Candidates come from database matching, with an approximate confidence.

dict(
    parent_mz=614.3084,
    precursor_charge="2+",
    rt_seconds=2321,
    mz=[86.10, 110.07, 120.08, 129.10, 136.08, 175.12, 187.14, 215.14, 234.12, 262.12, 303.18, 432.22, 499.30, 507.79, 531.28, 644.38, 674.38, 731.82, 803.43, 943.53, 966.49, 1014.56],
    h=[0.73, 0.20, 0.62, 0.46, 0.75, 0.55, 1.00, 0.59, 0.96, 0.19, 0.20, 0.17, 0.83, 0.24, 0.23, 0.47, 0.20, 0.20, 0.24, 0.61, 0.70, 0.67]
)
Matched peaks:
86.10	imm. L/I
120.08	imm. F
136.08	imm. Y
175.12	y1
234.12	a2
262.12	b2
674.38	y5
803.43	y6
966.49	y7
Putative peptide: NFYESK[GG]IGR
Estimated confidence: 98%
Close rivals: none
Mods: a diglycine remnant of ubiquitin on K6; Elemental formula: C54H82N16O17; Calculated mass: 1226.6044 Da; Precursor mass error: -1.7 ppm; Share of listed intensity explained: 46%; Protein: Thiosulfate sulfurtransferase/rhodanese-like domain-containing protein 2 (Tstd2, Q3U269); Position in protein: 311-319; Organism: Mus musculus; Precursor neutral mass: 1226.602 Da

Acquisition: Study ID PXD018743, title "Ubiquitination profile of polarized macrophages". Taxonomy: Mus musculus. Recorded for this sample: material: macrophages; treatment: lipopolysaccharide; extract: K-ε-GG ubiquitin remnant peptide enrichment. The peptides come from proteins digested with trypsin. Fragmentation: HCD; instrument: Q Exactive.